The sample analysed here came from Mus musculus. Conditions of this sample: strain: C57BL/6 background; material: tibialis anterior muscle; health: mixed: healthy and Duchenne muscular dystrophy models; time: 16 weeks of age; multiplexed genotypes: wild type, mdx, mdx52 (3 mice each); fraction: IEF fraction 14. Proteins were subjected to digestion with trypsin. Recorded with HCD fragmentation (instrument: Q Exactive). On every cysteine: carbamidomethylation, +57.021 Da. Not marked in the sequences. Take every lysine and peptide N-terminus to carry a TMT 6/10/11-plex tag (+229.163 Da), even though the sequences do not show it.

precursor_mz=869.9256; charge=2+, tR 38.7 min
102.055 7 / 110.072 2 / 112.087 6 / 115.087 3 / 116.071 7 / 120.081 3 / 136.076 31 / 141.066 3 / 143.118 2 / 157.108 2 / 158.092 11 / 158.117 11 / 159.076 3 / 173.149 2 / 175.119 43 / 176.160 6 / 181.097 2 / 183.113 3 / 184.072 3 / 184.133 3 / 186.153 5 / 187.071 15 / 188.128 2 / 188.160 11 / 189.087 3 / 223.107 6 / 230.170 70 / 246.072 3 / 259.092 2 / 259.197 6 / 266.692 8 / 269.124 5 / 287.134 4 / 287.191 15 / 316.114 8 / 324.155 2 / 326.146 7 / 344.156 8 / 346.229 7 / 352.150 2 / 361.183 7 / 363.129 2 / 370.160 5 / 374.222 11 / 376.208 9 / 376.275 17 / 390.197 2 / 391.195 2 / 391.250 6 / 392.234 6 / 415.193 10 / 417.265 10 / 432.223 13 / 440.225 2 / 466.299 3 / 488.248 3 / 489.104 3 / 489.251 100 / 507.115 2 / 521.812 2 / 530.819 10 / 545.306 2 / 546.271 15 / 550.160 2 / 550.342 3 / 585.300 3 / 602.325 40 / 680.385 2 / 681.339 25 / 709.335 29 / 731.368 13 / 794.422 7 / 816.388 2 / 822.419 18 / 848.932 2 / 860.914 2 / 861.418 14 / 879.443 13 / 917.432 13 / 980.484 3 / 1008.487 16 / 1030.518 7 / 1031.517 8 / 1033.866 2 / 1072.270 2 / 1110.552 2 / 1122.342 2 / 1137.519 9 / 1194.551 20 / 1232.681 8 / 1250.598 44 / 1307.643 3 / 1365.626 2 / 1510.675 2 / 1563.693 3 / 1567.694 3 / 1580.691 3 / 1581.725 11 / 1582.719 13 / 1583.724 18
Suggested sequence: GSDGYLGEEGIAGER - 99%
Modified residues: only the fixed ones
Monoisotopic mass: 1737.8372 Da
Intensity explained: 72%
Observed mass: 1737.837 Da
Residues whose order the peaks leave open: G13-E14
Fragment annotation:
* 175.119 = y1
* 361.183 = y3
* 432.223 = y4
* 545.306 = y5
* 602.325 = y6
* 731.368 = y7
* 917.432 = y9
* 1030.518 = y10
* 1250.598 = y12
* 1365.626 = y13
* 287.191 = b1
* 374.222 = b2
* 489.251 = b3
* 546.271 = b4
* 709.335 = b5
* 822.419 = b6
* 879.443 = b7
* 1008.487 = b8
* 1137.519 = b9
* 1194.551 = b10
* 1307.643 = b11
* 157.108 = y1-H2O
* 158.092 = y1-NH3
* 287.134 = y2-NH3
* 344.156 = y3-NH3
* 415.193 = y4-NH3
* 585.300 = y6-NH3
* 259.197 = a1
* 346.229 = a2
* 681.339 = a5
* 794.422 = a6
* 980.484 = a8
* 860.914 = p-H2O(2+)
* 861.418 = p-NH3(2+)
* 159.076 = int. GE-CO
* 187.071 = int. GE
* 259.092 = int. EE
* 316.114 = int. GEE
* 391.195 = int. GYLG
* 102.055 = imm. E
* 112.087 = imm. R-NH3
* 136.076 = imm. Y
* 230.170 = cleaved tag
* 1031.517 = y10 M+1